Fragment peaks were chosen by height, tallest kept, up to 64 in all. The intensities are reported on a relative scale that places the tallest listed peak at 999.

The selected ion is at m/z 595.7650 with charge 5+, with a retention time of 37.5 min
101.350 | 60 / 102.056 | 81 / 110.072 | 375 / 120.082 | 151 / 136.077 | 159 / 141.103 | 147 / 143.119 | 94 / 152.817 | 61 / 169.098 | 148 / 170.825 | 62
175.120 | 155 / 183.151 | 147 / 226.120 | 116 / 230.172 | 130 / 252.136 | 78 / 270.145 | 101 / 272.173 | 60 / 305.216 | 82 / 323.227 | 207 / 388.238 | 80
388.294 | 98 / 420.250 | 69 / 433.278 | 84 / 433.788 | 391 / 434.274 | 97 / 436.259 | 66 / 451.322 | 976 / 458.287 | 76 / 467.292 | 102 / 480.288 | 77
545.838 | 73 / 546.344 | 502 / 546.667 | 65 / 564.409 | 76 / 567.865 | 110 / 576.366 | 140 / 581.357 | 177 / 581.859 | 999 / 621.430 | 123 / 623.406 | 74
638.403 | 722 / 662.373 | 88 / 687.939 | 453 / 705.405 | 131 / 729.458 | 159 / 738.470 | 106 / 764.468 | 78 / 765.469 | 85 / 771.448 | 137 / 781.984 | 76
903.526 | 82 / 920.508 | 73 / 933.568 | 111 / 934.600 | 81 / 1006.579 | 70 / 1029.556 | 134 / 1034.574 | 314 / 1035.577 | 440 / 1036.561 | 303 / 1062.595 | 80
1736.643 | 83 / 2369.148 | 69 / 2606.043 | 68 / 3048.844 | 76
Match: (tmtpro)-EK(tmtpro)PQALVTSPATPLPAGSGIK(tmtpro)
Chance of being right: 99%
Modified residues: a TMTpro tag on the N-terminus, a TMTpro tag on K2 and a TMTpro tag on K21
Explained intensity: 54%
Organism: Mus musculus
Observed mass: 2973.789 Da
Ion assignments:
101.350 | 60 (n/a) / 102.056 | 81 (immonium E) / 110.072 | 375 (n/a) / 120.082 | 151 (n/a) / 136.077 | 159 (n/a) / 141.103 | 147 (int. PA-CO) / 143.119 | 94 (n/a) / 152.817 | 61 (n/a) / 169.098 | 148 (int. PA) / 170.825 | 62 (n/a)
175.120 | 155 (n/a) / 183.151 | 147 (n/a) / 226.120 | 116 (int. PQ) / 230.172 | 130 (n/a) / 252.136 | 78 (int. PAT-H2O) / 270.145 | 101 (int. PAT) / 272.173 | 60 (n/a) / 305.216 | 82 (tag ion) / 323.227 | 207 (n/a) / 388.238 | 80 (n/a)
388.294 | 98 (n/a) / 420.250 | 69 (n/a) / 433.278 | 84 (n/a) / 433.788 | 391 (b2²⁺) / 434.274 | 97 (n/a) / 436.259 | 66 (int. PLPAG) / 451.322 | 976 (y1) / 458.287 | 76 (y7-H2O²⁺) / 467.292 | 102 (y7²⁺) / 480.288 | 77 (int. PATPL)
545.838 | 73 (n/a) / 546.344 | 502 (b4²⁺) / 546.667 | 65 (n/a) / 564.409 | 76 (y2) / 567.865 | 110 (n/a) / 576.366 | 140 (n/a) / 581.357 | 177 (n/a) / 581.859 | 999 (b5²⁺) / 621.430 | 123 (y3) / 623.406 | 74 (n/a)
638.403 | 722 (b6²⁺) / 662.373 | 88 (n/a) / 687.939 | 453 (b7²⁺) / 705.405 | 131 (n/a) / 729.458 | 159 (b8-H2O²⁺) / 738.470 | 106 (b8²⁺) / 764.468 | 78 (n/a) / 765.469 | 85 (n/a) / 771.448 | 137 (n/a) / 781.984 | 76 (b9²⁺)
903.526 | 82 (n/a) / 920.508 | 73 (n/a) / 933.568 | 111 (y7) / 934.600 | 81 (n/a) / 1006.579 | 70 (y18²⁺) / 1029.556 | 134 (n/a) / 1034.574 | 314 (n/a) / 1035.577 | 440 (n/a) / 1036.561 | 303 (n/a) / 1062.595 | 80 (n/a)
1736.643 | 83 (n/a) / 2369.148 | 69 (n/a) / 2606.043 | 68 (n/a) / 3048.844 | 76 (n/a)

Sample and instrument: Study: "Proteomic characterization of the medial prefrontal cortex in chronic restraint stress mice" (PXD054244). Taxonomy: Mus musculus. Sample details: material: medial prefrontal cortex. Proteins were proteolysed with trypsin. Instrument | Orbitrap Fusion Lumos.